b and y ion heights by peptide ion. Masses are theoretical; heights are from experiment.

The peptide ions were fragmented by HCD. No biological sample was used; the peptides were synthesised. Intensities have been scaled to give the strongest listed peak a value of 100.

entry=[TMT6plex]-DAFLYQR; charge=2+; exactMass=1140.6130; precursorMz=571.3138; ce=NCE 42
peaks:
peak 175.119 / 87 <y1>; peak 303.178 / 8 <y2>; peak 345.197 / 37 <b1>; peak 416.234 / 46 <b2>
peak 466.241 / 9 <y3>; peak 563.303 / 100 <b3>; peak 579.325 / 7 <y4>; peak 676.387 / 55 <b4>
peak 726.393 / 6 <y5>; peak 797.430 / 39 <y6>; peak 839.450 / 7 <b5>
END

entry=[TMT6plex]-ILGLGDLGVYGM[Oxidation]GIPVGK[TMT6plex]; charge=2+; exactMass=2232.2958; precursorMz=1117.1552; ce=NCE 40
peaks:
peak 343.254 / 40 <b1>; peak 376.276 / 11 <y1>; peak 433.297 / 34 <y2>; peak 456.338 / 22 <b2>
peak 513.360 / 27 <b3>; peak 532.366 / 5 <y3>; peak 626.444 / 16 <b4>; peak 629.418 / 100 <y4>
peak 683.465 / 8 <b5>; peak 742.502 / 5 <y5>; peak 798.492 / 51 <b6>; peak 799.524 / 17 <y6>
peak 911.576 / 13 <b7>; peak 968.598 / 32 <b8>; peak 1067.666 / 19 <b9>; peak 1166.644 / 1 <y9>
peak 1230.729 / 7 <b10>; peak 1287.751 / 6 <b11>; peak 1434.786 / 1 <b12>; peak 1491.808 / 1 <b13>
END

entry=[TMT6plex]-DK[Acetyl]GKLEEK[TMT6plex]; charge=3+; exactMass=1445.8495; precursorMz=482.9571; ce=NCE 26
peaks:
peak 350.713 / 94 <b4 2+>; peak 374.226 / 2 <y4 2+>; peak 376.276 / 57 <y1>; peak 407.255 / 38 <b5 2+>
peak 471.777 / 38 <b6 2+>; peak 505.318 / 100 <y2>; peak 536.298 / 7 <b7 2+>; peak 634.361 / 54 <y3>
peak 700.419 / 8 <b4>; peak 747.445 / 30 <y4>; peak 813.503 / 1 <b5>
END

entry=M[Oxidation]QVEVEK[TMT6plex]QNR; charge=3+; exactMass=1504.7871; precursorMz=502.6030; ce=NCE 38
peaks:
peak 175.119 / 23 <y1>; peak 276.101 / 17 <b2>; peak 289.162 / 4 <y2>; peak 375.170 / 8 <b3>
peak 387.743 / 16 <y4 2+>; peak 417.220 / 4 <y3>; peak 452.264 / 33 <y5 2+>; peak 501.798 / 47 <y6 2+>
peak 566.320 / 100 <y7 2+>; peak 615.854 / 89 <y8 2+>; peak 679.883 / 12 <y9 2+>
END

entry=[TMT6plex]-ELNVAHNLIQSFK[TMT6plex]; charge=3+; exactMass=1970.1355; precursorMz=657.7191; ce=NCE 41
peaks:
peak 359.213 / 9 <b1>; peak 376.276 / 24 <y1>; peak 447.256 / 38 <b6 2+>; peak 472.297 / 9 <b2>
peak 504.277 / 56 <b7 2+>; peak 523.344 / 17 <y2>; peak 560.819 / 9 <b8 2+>; peak 586.340 / 56 <b3>
peak 610.376 / 32 <y3>; peak 685.408 / 53 <b4>; peak 738.435 / 30 <y4>; peak 756.445 / 100 <b5>
peak 851.519 / 15 <y5>; peak 893.504 / 3 <b6>; peak 964.603 / 5 <y6>; peak 1007.547 / 2 <b7>
peak 1078.646 / 4 <y7>
END